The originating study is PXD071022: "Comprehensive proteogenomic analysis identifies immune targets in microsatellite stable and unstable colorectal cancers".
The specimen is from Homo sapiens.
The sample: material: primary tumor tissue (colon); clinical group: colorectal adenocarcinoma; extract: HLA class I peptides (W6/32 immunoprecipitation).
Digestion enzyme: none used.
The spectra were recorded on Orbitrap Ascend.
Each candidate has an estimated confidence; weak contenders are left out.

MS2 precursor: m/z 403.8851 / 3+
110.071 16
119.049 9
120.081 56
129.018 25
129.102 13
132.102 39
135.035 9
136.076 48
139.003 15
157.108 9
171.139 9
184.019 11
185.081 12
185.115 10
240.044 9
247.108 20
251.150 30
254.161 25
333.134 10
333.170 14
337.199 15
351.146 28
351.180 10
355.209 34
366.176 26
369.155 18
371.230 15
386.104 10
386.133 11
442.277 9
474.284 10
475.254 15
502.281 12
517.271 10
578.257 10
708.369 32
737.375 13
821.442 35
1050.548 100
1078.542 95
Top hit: RPTFYRQEL - confident, 99%
Modifications: none; Calculated monoisotopic mass: 1208.6302 Da; Mass error: +2.7 ppm; Bond coverage: 7 of 8; From protein: Mitogen-activated protein kinase 14 (MAPK14, Q16539); Residues whose order the peaks leave open: R1-P2
Assignments:
* 132.102 = y1
* 708.369 = y5
* 254.161 = b2
* 355.209 = b3
* 502.281 = b4
* 333.170 = b5(2+)
* 821.442 = b6
* 475.254 = b7(2+)
* 1078.542 = b8
* 337.199 = b3-H2O
* 474.284 = a4
* 1050.548 = a8
* 120.081 = immonium F
* 136.076 = immonium Y